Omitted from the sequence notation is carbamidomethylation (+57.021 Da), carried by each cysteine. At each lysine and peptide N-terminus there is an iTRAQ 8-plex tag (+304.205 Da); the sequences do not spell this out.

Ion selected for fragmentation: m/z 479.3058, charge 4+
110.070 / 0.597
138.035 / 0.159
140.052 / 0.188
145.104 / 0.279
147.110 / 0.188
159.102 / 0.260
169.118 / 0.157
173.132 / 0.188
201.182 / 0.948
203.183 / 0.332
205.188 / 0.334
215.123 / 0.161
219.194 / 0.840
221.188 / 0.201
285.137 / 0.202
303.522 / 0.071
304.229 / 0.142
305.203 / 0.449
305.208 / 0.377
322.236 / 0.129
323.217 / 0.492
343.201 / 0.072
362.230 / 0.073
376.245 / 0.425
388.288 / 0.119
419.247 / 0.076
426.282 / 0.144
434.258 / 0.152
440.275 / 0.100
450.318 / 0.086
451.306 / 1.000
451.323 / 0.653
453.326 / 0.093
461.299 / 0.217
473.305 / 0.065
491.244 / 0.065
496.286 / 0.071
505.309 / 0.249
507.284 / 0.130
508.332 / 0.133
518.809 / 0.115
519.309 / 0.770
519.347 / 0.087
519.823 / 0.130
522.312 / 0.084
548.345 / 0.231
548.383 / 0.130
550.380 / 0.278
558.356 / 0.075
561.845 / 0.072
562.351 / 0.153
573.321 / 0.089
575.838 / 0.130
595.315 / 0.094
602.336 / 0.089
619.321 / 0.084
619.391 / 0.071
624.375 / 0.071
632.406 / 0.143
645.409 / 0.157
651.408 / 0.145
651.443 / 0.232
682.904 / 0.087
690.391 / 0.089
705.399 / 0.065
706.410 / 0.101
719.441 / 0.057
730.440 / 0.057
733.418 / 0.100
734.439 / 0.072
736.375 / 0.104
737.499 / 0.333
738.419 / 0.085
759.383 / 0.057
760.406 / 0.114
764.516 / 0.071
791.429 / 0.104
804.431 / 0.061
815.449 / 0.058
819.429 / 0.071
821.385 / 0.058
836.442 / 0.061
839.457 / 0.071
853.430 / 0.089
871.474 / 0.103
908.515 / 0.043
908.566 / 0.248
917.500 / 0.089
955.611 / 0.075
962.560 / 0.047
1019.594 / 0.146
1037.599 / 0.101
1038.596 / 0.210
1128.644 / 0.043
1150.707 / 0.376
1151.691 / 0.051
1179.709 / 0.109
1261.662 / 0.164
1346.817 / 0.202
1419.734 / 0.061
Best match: KNGEILTVK - 99%
Modifications: only the fixed ones
Mass error: -7.1 ppm
Intensity explained: 20%
Bond coverage: 8 of 8
Protein: Agglutinin (Ahy_B09g099017, A0A444XSM6)
Residues: 201-209
Organism: Arachis hypogaea
Neutral mass: 1913.194 Da
Order taken from the database: none
Labelled peaks: 519.309 (b4^2+); 451.323 (y1); 1150.707 (b5); 737.499 (b1); 550.380 (y2); 908.566 (b3); 651.443 (y3); 1346.817 (b7-H2O); 1019.594 (b4-H2O); 426.282 (b2^2+); 632.406 (b6^2+); 1037.599 (b4); 764.516 (y4)

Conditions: Species: Arachis hypogaea. Sample conditions: run type: fraction series; material: shell; extract: high-pH reversed-phase peptide fraction; itraq channels: mixed treatment conditions. Protease: trypsin. MS used: TripleTOF 5600.